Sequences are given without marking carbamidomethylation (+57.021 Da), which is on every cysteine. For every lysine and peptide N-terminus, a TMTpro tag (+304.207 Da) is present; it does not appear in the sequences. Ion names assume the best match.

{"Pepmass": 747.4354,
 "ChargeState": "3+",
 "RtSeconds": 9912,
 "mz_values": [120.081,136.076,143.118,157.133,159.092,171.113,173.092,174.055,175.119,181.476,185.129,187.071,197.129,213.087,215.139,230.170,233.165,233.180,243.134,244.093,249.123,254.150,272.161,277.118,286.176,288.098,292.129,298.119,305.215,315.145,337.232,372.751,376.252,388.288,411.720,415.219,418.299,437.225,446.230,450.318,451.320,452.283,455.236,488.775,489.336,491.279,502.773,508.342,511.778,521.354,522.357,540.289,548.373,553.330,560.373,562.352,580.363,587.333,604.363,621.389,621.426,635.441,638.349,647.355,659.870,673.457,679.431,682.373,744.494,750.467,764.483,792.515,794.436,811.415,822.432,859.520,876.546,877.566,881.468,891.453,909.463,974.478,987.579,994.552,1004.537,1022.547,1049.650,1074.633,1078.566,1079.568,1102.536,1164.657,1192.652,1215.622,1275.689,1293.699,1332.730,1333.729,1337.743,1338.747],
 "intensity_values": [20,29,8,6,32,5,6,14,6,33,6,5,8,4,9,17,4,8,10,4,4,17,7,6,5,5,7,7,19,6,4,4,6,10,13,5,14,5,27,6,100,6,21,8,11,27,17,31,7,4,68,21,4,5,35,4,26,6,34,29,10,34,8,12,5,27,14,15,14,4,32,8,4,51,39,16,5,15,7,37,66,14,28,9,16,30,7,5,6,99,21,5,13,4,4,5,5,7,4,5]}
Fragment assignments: 451.320 y1; 580.363 y2; 679.431 y3; 792.515 y4; 418.299 b1; 489.336 b2; 560.373 b3; 673.457 b4; 744.494 b5; 859.520 b6; 987.579 b7; 562.352 y2-18; 120.081 Imm-F; 159.092 Imm-W; 305.215 whole tag
Top candidate: LAALADQWQFLVQ(+0.98)K
Probability correct: 0.99
Not ruled out: none in contention
Formula: C93[13C]14H168N20[15N]4O27
Calculated mass: 2239.2862 Da
Precursor mass error: -0.8 ppm
Share of listed intensity explained: 23%
Measured neutral mass: 2239.284 Da

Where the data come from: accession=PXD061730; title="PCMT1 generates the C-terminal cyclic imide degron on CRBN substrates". Species listed for the study: Homo sapiens and Mus musculus. Sample details: run type: fraction series; material: hippocampus; tmt channels: wild type and Crbn knockout mice (4 each); fraction: 7. The proteins underwent trypsin digestion. Peptides were fragmented with HCD and the spectra were recorded on Orbitrap Eclipse.